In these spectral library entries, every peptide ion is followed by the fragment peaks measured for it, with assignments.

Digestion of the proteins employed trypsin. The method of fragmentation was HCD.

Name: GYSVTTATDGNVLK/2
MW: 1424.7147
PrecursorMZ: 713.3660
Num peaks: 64
119.049 3
129.102 9 y1-H2O+
130.086 8 y1-NH3+
136.076 84 imm(Y)
141.102 2
147.113 15 y1+
159.113 11 int SV-CO
184.072 2
185.055 2
185.092 3
187.108 4 int SV
193.097 100 a2+
201.123 4 int VT
203.066 2
221.092 27 b2+
229.118 2
231.061 7
233.092 2 int YS-H2O
242.186 3 y2-H2O+
245.076 8
251.102 2 int YS
260.197 18 y2+
270.145 2 int SVT-H2O
271.140 3 int GNV
279.098 2
287.099 2 int DGN
288.155 3 int SVT
290.113 26 b3-H2O+
308.124 13 b3+
336.119 4
342.092 2
358.164 2
359.265 3 y3+
360.103 13
361.186 4
373.281 5
386.166 2 int DGNV
388.144 3 int TDGN
389.182 3 b4-H2O+
451.145 2
457.120 3
473.188 2
475.130 19
487.212 2
488.307 4
530.329 11 y5+
538.771 2
558.251 2
560.222 3
588.213 4
617.351 5
645.354 4 y6+
695.214 3
732.375 7
746.404 9 y7+
760.346 2
808.299 3
817.440 8 y8+
832.453 3
847.403 19
918.488 9 y9+
1019.536 14 y10+
1067.487 10
1068.492 13
Probability: 99%

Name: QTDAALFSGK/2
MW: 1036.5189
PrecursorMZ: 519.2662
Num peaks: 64
72.081 16
73.047 6
74.061 6 imm(T)
84.045 18 imm(Q-NH3)
84.081 18 imm(K-NH3)
86.097 70 imm(L/I)
87.056 7
88.040 10 imm(D)
91.058 19
101.071 13 a1+
102.055 5
104.053 7
110.072 7
115.087 6
120.081 22 imm(F)
129.066 7
129.102 26 y1-H2O+
130.086 10 y1-NH3+
136.076 26
140.071 10
147.113 15 y1+
149.045 7
157.133 8
159.077 6
159.113 9
167.056 41
173.056 11
173.128 13
175.119 19
184.108 7
185.092 11
186.124 5 y2-H2O+
187.072 6
195.077 14
196.145 6
197.129 20
204.134 16 y2+
212.103 5 b2-H2O+
213.087 6 b2-NH3+
215.139 8
239.094 10
258.109 7 int DAA
281.052 7
291.167 34 y3+
299.062 100
310.103 6
313.661 6
328.113 9 b3-NH3+
343.107 5
344.976 22
359.028 11
362.188 7
371.155 5
399.151 13 b4-NH3+
415.036 8
438.236 18 y4+
469.205 9 b5-H2O+
510.261 5 precursor-H2O++
551.320 8 y5+
582.289 6 b6-H2O+
622.356 8 y6+
664.379 5
743.437 6
795.363 6
Probability: 99%